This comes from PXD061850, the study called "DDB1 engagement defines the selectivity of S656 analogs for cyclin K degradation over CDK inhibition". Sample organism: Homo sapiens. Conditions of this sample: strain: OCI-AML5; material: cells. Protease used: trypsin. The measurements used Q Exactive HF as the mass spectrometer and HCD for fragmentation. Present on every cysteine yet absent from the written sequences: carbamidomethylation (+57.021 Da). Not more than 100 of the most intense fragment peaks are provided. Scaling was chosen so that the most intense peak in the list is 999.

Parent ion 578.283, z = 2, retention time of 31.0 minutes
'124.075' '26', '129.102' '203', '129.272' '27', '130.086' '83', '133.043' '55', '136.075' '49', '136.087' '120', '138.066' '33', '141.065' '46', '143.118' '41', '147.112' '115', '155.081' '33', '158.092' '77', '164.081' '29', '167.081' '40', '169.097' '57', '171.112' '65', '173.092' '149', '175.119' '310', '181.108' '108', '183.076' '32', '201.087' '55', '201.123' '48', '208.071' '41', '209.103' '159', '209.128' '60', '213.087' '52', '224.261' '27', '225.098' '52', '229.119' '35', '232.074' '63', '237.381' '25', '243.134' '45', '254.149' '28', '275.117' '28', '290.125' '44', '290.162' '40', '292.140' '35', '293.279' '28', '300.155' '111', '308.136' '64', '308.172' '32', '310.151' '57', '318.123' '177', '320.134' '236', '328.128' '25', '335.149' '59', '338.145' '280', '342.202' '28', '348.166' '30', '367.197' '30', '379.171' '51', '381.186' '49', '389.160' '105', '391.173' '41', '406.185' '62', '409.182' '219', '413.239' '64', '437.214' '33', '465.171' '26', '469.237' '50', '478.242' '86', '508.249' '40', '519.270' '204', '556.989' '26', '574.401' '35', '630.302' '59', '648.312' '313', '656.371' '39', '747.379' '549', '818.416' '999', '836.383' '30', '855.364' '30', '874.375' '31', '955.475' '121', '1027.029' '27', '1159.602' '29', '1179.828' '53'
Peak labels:
m/z 175.119: y1 +R
m/z 335.149: y2 +C
m/z 406.185: y3 +A
m/z 519.270: y4 +L
m/z 648.312: y5 +E
m/z 747.379: y6 +V
m/z 818.416: y7 +A
m/z 955.475: y8 +H
m/z 478.242: y8 2+
m/z 201.087: b2 +[+26.0157]-SS
m/z 338.145: b3 +H
m/z 409.182: b4 +A
m/z 508.249: b5 +V
m/z 158.092: y1-NH3
m/z 318.123: y2-NH3
m/z 389.160: y3-NH3
m/z 630.302: y5-H2O
m/z 469.237: y8-H2O 2+
m/z 183.076: b2-H2O
m/z 320.134: b3-H2O
m/z 391.173: b4-H2O
m/z 173.092: a2
m/z 310.151: a3
m/z 381.186: a4
m/z 143.118: internal AV-CO
m/z 171.112: internal AV
m/z 181.108: internal HA-CO
m/z 201.123: internal VE-CO
m/z 209.103: internal HA
m/z 225.098: internal SH
m/z 229.119: internal VE
m/z 232.074: internal AC
m/z 243.134: internal EL
m/z 300.155: internal AVE
m/z 308.172: internal HAV
m/z 342.202: internal VEL
m/z 413.239: internal AVEL
m/z 437.214: internal HAVE
m/z 133.043: imm(C(cam))
Match: [+26.0157]-SSHAVELACR
ID confidence: good
Intensity explained: 75%
Cleavages seen: 8 of 9
Species: Homo sapiens
Observed mass: 1154.551 Da